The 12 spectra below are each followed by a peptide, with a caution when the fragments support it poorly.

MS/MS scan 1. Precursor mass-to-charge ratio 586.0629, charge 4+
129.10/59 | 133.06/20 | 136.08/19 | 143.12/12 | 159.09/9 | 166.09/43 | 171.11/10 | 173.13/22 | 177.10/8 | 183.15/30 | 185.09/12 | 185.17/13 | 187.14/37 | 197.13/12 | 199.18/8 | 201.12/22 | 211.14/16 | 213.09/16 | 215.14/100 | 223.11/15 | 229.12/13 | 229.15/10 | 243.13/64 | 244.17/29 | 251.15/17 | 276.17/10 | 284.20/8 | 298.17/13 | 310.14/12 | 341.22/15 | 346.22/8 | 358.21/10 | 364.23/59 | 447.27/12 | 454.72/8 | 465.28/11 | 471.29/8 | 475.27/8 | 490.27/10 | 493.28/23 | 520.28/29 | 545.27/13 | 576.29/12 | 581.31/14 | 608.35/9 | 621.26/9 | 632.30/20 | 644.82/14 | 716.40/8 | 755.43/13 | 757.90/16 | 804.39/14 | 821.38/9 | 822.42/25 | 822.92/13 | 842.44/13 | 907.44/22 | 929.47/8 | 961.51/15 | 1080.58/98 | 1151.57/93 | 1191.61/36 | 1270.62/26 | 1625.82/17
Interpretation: FKNALDDLTLEPDIFHLNPK isolated at M+1, high
Labelled peaks: 129.10 y1-H2O | 244.17 y2 | 276.17 b2 | 358.21 y3 | 471.29 y4 | 475.27 y12+++ | 581.31 precursor-H2O++++ | 608.35 y5 | 755.43 y6 | 804.39 b7 | 1080.58 y9 | 1191.61 y10-H2O

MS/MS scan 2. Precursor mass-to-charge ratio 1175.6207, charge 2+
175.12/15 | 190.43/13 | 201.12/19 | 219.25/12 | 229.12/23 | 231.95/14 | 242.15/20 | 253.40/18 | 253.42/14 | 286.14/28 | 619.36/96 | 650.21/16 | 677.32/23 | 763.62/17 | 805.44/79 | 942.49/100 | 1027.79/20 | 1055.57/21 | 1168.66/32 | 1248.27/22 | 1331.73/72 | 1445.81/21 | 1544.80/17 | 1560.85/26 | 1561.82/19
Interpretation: DLGLDYLDLYLIHWPLSFR isolated at M+1, very high
Labelled peaks: 175.12 y1 | 201.12 a2 | 229.12 b2 | 286.14 b3 | 619.36 y5 | 805.44 y6 | 942.49 y7 | 1055.57 y8 | 1168.66 y9 | 1331.73 y10 | 1544.80 b13

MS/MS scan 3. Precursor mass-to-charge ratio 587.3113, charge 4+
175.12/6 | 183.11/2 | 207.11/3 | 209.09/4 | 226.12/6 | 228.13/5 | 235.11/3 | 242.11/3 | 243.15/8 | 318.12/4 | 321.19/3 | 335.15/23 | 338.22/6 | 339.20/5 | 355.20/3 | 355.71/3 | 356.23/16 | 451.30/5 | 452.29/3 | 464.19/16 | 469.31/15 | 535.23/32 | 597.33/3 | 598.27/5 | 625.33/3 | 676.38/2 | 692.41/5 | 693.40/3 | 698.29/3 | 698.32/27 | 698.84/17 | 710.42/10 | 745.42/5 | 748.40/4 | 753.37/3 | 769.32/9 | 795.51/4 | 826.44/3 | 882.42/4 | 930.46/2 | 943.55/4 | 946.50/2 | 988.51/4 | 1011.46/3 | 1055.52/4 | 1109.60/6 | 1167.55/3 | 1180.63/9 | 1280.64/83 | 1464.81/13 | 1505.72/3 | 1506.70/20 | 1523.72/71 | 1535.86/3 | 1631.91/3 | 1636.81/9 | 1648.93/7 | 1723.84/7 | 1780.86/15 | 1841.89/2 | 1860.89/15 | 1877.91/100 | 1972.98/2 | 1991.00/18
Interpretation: INKLPGSLQDIRELAYAEC(cam)R, moderate
Labelled peaks: 175.12 y1 | 207.11 int. AY-CO | 228.13 b2 | 235.11 int. AY | 242.11 int. PGS | 243.15 int. NK | 318.12 y2-NH3 | 335.15 y2 | 338.22 b3-H2O | 339.20 b3-NH3 | 355.20 int. LPGS | 355.71 b7++ | 356.23 b3 | 451.30 b4-H2O | 452.29 b4-NH3 | 464.19 y3 | 469.31 b4 | 535.23 y4 | 692.41 b7-H2O | 698.29 y5 | 710.42 b7 | 753.37 y12-H2O++ | 769.32 y6 | 882.42 y7 | 930.46 y16-H2O++ | 1011.46 y8 | 1167.55 y9 | 1280.64 y10 | 1464.81 b13 | 1505.72 y12-H2O | 1506.70 y12-NH3 | 1523.72 y12 | 1631.91 b15-NH3 | 1636.81 y13 | 1648.93 b15 | 1723.84 y14 | 1780.86 y15 | 1860.89 y16-NH3 | 1877.91 y16 | 1972.98 y17-H2O | 1991.00 y17

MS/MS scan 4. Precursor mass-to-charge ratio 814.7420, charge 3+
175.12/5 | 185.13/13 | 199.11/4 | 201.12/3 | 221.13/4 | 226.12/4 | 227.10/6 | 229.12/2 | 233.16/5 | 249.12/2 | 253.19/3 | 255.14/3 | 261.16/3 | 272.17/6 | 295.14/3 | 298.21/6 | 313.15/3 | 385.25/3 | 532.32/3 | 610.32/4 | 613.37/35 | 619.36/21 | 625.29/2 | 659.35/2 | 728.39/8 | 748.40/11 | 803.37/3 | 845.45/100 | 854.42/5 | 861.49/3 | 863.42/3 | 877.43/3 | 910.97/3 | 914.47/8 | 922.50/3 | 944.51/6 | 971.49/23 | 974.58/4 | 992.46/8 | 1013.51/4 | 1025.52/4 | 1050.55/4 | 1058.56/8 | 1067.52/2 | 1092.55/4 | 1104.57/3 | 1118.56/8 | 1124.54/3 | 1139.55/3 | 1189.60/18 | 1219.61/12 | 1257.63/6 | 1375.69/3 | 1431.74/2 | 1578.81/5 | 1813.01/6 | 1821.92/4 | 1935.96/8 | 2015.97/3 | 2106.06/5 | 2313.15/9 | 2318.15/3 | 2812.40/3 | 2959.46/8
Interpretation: VDPSQSPLGWGVTFGWDPELVR, high
Labelled peaks: 175.12 y1 | 295.14 int. PSQ-H2O | 313.15 int. PSQ | 610.32 int. PSQSPL | 613.37 y5 | 728.39 y6 | 863.42 b9-H2O | 914.47 y7 | 971.49 y8 | 1013.51 y18-H2O++ | 1067.52 b10 | 1118.56 y9 | 1124.54 b11 | 1219.61 y10 | 1375.69 y12

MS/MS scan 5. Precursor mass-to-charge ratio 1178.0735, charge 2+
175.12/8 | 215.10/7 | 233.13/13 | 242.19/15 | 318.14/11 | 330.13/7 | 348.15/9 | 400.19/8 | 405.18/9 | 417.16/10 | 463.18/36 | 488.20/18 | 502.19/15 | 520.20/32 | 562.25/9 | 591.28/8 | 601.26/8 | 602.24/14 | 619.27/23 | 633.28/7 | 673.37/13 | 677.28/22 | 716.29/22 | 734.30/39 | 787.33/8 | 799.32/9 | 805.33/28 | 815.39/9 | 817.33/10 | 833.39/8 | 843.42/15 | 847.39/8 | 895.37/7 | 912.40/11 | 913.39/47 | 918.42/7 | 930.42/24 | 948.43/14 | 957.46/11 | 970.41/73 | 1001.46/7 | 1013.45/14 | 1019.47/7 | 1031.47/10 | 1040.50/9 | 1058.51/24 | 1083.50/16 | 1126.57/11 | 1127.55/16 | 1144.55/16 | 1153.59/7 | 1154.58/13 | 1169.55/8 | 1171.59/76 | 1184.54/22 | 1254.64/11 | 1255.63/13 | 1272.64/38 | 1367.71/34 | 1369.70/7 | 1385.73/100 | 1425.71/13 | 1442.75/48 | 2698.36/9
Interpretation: LKPSSQSDNTITLGPYSDVDAF, high
Labelled peaks: 215.10 int. DV | 242.19 b2 | 318.14 int. GPY | 330.13 int. DVD | 348.15 int. PYS | 405.18 int. GPYS | 417.16 int. SDVD | 463.18 int. PYSD | 602.24 int. PSSQSD | 677.28 int. PYSDVD | 843.42 b8 | 913.39 y8 | 957.46 b9 | 970.41 y9 | 1040.50 b10-H2O | 1058.51 b10 | 1083.50 y10 | 1153.59 b11-H2O | 1169.55 precursor-NH3++ | 1171.59 b11 | 1184.54 y11 | 1254.64 b12-H2O | 1272.64 b12 | 1367.71 b13-H2O | 1385.73 b13 | 1425.71 b14-NH3 | 1442.75 b14

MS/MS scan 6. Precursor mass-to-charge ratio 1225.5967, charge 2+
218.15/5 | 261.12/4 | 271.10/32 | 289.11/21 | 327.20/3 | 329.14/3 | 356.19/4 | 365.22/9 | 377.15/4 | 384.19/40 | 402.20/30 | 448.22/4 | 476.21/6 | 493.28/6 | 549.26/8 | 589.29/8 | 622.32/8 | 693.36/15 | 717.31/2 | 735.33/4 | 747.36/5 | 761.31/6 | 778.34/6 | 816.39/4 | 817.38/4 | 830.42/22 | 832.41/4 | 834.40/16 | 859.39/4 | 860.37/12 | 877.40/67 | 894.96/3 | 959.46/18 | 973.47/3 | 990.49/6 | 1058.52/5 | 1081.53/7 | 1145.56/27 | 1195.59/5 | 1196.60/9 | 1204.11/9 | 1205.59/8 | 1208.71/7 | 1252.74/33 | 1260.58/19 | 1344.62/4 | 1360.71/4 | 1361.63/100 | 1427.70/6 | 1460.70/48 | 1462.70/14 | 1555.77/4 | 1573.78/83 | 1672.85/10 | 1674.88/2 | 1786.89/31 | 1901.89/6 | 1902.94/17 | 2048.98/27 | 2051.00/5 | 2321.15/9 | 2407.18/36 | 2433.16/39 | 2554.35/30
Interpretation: (carb)-SGTIFDNVLVTDSVEHAEQFAK, moderate
Labelled peaks: 218.15 y2 | 261.12 a3 | 271.10 b3-H2O | 289.11 b3 | 327.20 int. NVL | 329.14 int. DNV | 365.22 y3 | 377.15 int. FDN | 384.19 b4-H2O | 402.20 b4 | 493.28 y4 | 549.26 b5 | 622.32 y5 | 693.36 y6 | 761.31 b7-NH3 | 778.34 b7 | 830.42 y7 | 859.39 b8-H2O | 860.37 b8-NH3 | 877.40 b8 | 959.46 y8 | 973.47 b9-NH3 | 990.49 b9 | 1058.52 y9 | 1081.53 y19++ | 1145.56 y10 | 1260.58 y11 | 1344.62 y12-NH3 | 1361.63 y12 | 1460.70 y13 | 1555.77 y14-H2O | 1573.78 y14 | 1672.85 y15 | 1786.89 y16 | 2048.98 y18

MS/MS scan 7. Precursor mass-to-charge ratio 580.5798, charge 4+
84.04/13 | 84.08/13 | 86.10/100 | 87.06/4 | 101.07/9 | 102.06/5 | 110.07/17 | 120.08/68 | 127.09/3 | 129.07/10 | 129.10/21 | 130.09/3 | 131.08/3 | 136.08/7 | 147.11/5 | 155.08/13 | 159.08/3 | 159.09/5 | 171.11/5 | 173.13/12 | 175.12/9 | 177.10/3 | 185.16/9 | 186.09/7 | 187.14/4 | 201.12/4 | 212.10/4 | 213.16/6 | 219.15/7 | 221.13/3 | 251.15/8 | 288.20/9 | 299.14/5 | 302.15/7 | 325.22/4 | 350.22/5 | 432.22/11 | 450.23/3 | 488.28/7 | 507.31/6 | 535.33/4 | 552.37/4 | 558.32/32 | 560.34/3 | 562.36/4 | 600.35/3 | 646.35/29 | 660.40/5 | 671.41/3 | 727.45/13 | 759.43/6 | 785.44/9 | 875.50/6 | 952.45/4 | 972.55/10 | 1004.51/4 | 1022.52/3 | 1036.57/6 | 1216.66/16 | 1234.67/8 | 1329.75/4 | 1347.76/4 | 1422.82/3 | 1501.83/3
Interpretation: VILHQH(cam)PPGPTIPGFLPNSLK, very low; alternatively VILH(cam)QHPPGPTIPGFLPNSLK, very low
The doubt is over which residue is modified.
Labelled peaks (first sequence): 84.04 immonium Q-NH3 | 84.08 immonium K-NH3 | 86.10 immonium L/I | 87.06 immonium N | 101.07 immonium Q | 110.07 immonium H | 120.08 immonium F | 127.09 int. PG-CO | 129.10 y1-H2O | 130.09 y1-NH3 | 147.11 y1 | 155.08 int. PG | 173.13 int. SL-CO | 185.16 a2 | 201.12 int. SL | 212.10 int. PN | 213.16 b2 | 251.15 int. LH | 299.14 int. PNS | 302.15 int. PGF | 450.23 int. PPGPT | 558.32 y5 | 671.41 y6 | 785.44 b6 | 875.50 y8 | 972.55 y9 | 1036.57 b9 | 1216.66 b11-H2O | 1234.67 b11 | 1329.75 b12-H2O | 1347.76 b12 | 1501.83 b14

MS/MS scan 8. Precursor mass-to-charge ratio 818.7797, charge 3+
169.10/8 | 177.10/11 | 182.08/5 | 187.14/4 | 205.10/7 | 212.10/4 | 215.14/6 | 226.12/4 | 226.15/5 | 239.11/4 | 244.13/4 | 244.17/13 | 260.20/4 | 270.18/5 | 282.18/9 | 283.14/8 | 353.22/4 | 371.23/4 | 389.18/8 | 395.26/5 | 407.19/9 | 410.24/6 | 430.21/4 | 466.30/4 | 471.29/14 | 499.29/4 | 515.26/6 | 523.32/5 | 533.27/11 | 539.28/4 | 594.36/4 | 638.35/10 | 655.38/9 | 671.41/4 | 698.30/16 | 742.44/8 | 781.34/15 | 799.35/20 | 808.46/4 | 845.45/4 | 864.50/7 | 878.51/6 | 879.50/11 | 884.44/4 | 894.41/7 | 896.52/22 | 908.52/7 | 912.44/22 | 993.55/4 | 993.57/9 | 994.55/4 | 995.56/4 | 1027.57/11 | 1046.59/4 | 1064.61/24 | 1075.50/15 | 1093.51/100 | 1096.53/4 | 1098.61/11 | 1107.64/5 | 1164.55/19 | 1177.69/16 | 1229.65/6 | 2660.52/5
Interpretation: GVLTANVLGAPALLAPGQFMHTLY, high
Labelled peaks: 169.10 int. AP | 182.08 y1 | 187.14 int. LT-CO | 215.14 int. LT | 226.12 int. GAP | 239.11 int. HT | 270.18 b3 | 282.18 int. PAL | 283.14 int. PGQ | 353.22 b4-H2O | 371.23 b4 | 395.26 int. PALL | 430.21 int. PGQF | 466.30 int. PALLA | 515.26 y4-H2O | 533.27 y4 | 539.28 b6-NH3 | 638.35 b7-NH3 | 655.38 b7 | 698.30 int. PGQFMH | 808.46 b9-NH3 | 878.51 b10-H2O | 879.50 b10-NH3 | 896.52 b10 | 993.57 b11 | 1064.61 b12 | 1075.50 y9-H2O | 1093.51 y9 | 1164.55 y10 | 1177.69 b13

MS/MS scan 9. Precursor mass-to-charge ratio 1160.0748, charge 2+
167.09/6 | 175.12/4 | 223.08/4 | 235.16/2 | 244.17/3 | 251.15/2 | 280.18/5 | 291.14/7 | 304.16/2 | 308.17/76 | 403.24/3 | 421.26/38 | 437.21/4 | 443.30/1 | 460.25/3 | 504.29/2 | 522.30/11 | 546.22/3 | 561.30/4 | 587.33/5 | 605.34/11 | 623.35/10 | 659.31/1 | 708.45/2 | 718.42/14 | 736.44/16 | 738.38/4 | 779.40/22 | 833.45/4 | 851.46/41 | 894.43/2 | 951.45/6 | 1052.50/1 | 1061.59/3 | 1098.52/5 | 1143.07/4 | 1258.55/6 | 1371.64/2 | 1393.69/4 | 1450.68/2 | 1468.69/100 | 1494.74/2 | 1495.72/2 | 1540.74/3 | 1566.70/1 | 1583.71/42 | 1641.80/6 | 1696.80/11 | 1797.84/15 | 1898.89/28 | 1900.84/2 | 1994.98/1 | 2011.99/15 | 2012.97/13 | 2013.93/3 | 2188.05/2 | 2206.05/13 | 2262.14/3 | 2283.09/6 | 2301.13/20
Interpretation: LH(cam)LTTIDPIC(cam)FGDAFTGVER, high
Labelled peaks: 175.12 y1 | 280.18 a2 | 304.16 y2 | 308.17 b2 | 403.24 b3-H2O | 421.26 b3 | 460.25 y4 | 504.29 b4-H2O | 522.30 b4 | 561.30 y5 | 605.34 b5-H2O | 623.35 b5 | 718.42 b6-H2O | 736.44 b6 | 779.40 y7 | 833.45 b7-H2O | 851.46 b7 | 894.43 y8 | 951.45 y9 | 1061.59 b9 | 1098.52 y10 | 1258.55 y11 | 1371.64 y12 | 1450.68 y13-H2O | 1468.69 y13 | 1540.74 b13 | 1566.70 y14-NH3 | 1583.71 y14 | 1696.80 y15 | 1797.84 y16 | 1898.89 y17 | 2011.99 y18 | 2188.05 y19-H2O | 2206.05 y19

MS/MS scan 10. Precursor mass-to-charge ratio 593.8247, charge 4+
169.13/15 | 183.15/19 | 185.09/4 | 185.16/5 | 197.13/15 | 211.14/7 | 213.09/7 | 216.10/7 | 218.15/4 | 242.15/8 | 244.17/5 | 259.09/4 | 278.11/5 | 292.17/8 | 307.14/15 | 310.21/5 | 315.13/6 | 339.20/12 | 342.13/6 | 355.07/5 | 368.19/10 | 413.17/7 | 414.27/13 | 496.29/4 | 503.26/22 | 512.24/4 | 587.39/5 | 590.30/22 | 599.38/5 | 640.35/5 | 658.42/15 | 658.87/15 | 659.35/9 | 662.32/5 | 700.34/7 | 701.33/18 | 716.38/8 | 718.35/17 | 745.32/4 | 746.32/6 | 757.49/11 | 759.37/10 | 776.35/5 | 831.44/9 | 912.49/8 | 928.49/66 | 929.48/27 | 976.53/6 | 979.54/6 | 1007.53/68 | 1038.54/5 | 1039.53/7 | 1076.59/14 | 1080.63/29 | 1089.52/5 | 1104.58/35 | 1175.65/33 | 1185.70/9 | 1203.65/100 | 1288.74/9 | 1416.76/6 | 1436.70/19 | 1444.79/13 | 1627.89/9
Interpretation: YKGYKPGGGVPVIQPIQSPVC(cam)K, moderate
Labelled peaks: 169.13 int. VP-CO | 183.15 int. PI-CO | 185.09 int. SP | 197.13 int. VP | 211.14 int. PI | 216.10 int. QS | 242.15 int. IQ | 292.17 b2 | 307.14 y2 | 310.21 int. PVI | 368.19 int. PGGGV | 503.26 y4 | 512.24 b4 | 590.30 y5 | 640.35 b5 | 658.87 b13++ | 700.34 y6-H2O | 701.33 y6-NH3 | 718.35 y6 | 831.44 y7 | 928.49 y8 | 979.54 a10 | 1007.53 b10 | 1038.54 y9-H2O | 1039.53 y9-H2O isotope | 1076.59 a11 | 1104.58 b11 | 1175.65 a12 | 1203.65 b12 | 1444.79 b14

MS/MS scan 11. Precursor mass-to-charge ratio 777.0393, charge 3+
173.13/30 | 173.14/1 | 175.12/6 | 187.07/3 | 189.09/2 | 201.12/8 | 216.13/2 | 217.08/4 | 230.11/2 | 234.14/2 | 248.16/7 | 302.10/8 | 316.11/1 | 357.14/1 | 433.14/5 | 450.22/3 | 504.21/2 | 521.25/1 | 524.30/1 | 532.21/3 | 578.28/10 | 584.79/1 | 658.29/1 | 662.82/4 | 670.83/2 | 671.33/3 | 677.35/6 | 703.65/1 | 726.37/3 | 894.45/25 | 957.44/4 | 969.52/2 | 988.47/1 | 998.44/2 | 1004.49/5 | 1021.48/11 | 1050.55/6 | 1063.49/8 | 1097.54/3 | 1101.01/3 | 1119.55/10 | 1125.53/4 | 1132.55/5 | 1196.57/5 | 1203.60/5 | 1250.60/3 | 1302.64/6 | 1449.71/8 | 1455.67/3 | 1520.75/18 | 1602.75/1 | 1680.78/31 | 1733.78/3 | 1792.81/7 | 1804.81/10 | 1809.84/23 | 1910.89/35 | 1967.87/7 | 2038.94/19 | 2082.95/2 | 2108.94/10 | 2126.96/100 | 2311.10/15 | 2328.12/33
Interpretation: KASKEEWEHAQMFMAYLTK isolated at M+1, high
Labelled peaks: 248.16 y2 | 524.30 y4 | 662.82 b11++ | 670.83 y11++ | 726.37 y6 | 957.44 y15++ | 988.47 b8 | 1004.49 y8 | 1021.48 y16++ | 1097.54 a9 | 1125.53 b9 | 1132.55 y9 | 1196.57 b10 | 1203.60 y10 | 1455.67 b12 | 1602.75 b13 | 1733.78 b14 | 1804.81 b15 | 1967.87 b16 | 2328.12 precursor

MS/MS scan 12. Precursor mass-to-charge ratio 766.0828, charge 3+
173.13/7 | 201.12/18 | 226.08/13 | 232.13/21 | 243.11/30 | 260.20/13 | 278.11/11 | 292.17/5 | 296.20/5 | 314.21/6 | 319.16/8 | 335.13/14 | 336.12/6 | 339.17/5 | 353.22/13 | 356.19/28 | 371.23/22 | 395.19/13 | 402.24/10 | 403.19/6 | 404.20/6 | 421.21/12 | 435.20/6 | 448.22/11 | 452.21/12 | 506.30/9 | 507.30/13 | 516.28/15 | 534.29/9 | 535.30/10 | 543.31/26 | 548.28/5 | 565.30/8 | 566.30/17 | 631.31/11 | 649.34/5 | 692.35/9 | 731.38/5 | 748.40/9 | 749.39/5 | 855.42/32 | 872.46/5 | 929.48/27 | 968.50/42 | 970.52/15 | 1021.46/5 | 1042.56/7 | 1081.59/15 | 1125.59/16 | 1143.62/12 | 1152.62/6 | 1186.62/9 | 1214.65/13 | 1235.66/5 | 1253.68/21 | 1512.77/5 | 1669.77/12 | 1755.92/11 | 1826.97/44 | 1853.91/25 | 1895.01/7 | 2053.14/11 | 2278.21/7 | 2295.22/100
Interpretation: MRYVAAYLLATLGNNKNPSAK isolated at M+1, very high
Labelled peaks: 201.12 y2-NH3 | 402.24 y4 | 516.28 y5 | 692.35 b6 | 855.42 b7 | 872.46 y8 | 929.48 y9 | 968.50 b8 | 1042.56 y10 | 1081.59 b9 | 1125.59 y11-H2O | 1143.62 y11 | 1152.62 b10 | 1214.65 y12 | 1235.66 b11-H2O | 1253.68 b11 | 2295.22 precursor

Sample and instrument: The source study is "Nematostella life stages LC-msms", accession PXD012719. Organism of origin: Nematostella vectensis. Protease for the digest: trypsin. Data were collected on Q Exactive. The software merged each recognised isotope cluster into one peak at charge 1.